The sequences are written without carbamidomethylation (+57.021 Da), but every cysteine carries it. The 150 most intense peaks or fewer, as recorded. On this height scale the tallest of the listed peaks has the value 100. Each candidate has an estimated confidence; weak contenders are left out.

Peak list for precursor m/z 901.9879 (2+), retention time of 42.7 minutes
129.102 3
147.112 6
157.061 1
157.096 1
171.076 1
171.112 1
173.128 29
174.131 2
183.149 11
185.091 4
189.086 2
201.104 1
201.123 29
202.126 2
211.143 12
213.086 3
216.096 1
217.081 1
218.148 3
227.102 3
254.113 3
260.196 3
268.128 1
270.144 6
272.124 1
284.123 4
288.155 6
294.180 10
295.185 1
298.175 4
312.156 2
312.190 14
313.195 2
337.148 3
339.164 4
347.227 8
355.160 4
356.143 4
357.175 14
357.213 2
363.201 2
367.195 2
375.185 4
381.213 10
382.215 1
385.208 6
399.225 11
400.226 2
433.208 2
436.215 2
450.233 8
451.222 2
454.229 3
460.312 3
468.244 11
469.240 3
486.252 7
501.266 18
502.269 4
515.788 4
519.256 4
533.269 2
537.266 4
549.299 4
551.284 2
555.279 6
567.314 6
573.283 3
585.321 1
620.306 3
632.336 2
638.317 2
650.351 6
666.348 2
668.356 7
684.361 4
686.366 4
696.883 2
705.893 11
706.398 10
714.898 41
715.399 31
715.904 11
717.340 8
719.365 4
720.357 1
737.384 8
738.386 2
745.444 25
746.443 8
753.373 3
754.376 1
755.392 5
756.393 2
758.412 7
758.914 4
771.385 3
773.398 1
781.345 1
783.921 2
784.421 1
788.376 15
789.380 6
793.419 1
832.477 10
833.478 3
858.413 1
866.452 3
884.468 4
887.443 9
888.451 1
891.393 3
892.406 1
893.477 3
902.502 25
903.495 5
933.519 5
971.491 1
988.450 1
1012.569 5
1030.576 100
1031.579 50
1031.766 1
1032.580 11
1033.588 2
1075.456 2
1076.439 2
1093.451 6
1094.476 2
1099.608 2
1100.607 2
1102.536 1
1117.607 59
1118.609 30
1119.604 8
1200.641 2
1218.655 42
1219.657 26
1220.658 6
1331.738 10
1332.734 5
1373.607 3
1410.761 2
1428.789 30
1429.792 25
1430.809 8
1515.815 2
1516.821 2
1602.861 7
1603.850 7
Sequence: TVSSPLTSPTSPSTLSLK
Probability: 99%
Other contenders: n/a
Mods: none
Calculated monoisotopic mass: 1801.9673 Da
Protein: Bridging integrator 2 (BIN2, Q9UBW5)
Location: 270-287
Organism: Homo sapiens
Measured neutral mass: 1801.961 Da
Stretches of unproven order: T1-V2, P12-T14
Assignments: 129.102 is y1-H2O | 147.112 is y1 | 157.096 is int. SP-CO | 171.076 is int. TS-H2O | 173.128 is a2 | 174.131 is a2 iso1 | 183.149 is int. PL-CO | 185.091 is int. SP | 189.086 is int. TS | 201.123 is b2 | 202.126 is b2 iso1 | 211.143 is int. PL | 254.113 is int. SSP-H2O | 260.196 is y2 | 270.144 is b3-H2O | 272.124 is int. SSP | 288.155 is b3 | 294.180 is int. PLT-H2O | 295.185 is int. PLT-H2O iso1 | 298.175 is int. SPL | 312.190 is int. PLT | 313.195 is int. PLT iso1 | 347.227 is y3 | 357.175 is b4-H2O | 375.185 is b4 | 385.208 is int. SSPL | 399.225 is int. SPLT | 400.226 is int. SPLT iso1 | 454.229 is b5-H2O | 460.312 is y4 | 486.252 is int. PSTLS | 515.788 is y10++ | 567.314 is b6-H2O | 585.321 is b6 | 668.356 is b7-H2O | 686.366 is b7 | 705.893 is y14-H2O++ | 706.398 is y14-H2O++ iso1 | 714.898 is y14++ | 715.399 is y14++ iso1 | 715.904 is y14++ iso2 | 745.444 is y7 | 746.443 is y7 iso1 | 755.392 is b8-H2O | 756.393 is b8-H2O iso1 | 758.412 is y15++ | 758.914 is y15++ iso1 | 773.398 is b8 | 793.419 is y16-NH3++ | 832.477 is y8 | 833.478 is y8 iso1 | 893.477 is precursor-NH3++ | 933.519 is y9 | 971.491 is b10 | 1012.569 is y10-H2O | 1030.576 is y10 | 1031.579 is y10 iso1 | 1032.580 is y10 iso2 | 1033.588 is y10 iso3 | 1117.607 is y11 | 1118.609 is y11 iso1 | 1119.604 is y11 iso2 | 1200.641 is y12-H2O | 1218.655 is y12 | 1219.657 is y12 iso1 | 1220.658 is y12 iso2 | 1331.738 is y13 | 1332.734 is y13 iso1 | 1428.789 is y14 | 1429.792 is y14 iso1 | 1515.815 is y15 | 1516.821 is y15 iso1 | 1602.861 is y16

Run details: Derived from Homo sapiens. Acquired with HCD fragmentation.